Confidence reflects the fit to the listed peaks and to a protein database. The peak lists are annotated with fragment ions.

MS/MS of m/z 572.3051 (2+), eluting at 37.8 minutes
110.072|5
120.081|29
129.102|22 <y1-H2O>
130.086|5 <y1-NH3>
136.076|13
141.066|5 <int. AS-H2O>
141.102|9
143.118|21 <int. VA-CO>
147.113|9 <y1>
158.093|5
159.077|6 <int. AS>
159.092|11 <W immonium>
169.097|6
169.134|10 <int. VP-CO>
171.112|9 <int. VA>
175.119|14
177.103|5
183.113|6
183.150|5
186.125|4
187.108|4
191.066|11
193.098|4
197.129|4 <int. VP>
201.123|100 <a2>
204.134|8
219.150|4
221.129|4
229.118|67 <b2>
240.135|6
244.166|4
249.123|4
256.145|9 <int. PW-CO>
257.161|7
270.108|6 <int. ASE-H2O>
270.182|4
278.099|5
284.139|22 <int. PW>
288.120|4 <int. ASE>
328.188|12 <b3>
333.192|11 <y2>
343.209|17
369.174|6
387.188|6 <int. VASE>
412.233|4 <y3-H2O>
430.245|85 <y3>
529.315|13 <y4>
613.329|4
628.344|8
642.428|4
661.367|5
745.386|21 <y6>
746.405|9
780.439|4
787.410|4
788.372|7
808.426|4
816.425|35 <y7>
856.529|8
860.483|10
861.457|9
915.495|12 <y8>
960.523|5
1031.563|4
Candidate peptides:
1. DLVASEVPWK: very strong, 99%
Modified residues: none
Theoretical neutral mass: 1142.5972 Da
Mass error: -1.3 ppm
Measured neutral mass: 1142.596 Da

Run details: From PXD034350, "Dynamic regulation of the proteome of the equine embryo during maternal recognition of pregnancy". In terms of species, the sample is from Equus caballus. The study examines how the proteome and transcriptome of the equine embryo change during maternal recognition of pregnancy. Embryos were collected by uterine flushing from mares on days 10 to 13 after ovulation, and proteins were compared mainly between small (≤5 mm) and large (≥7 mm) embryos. The sample: material: embryo (conceptus). Digestion was done with trypsin. Setup: Q Exactive HF, HCD.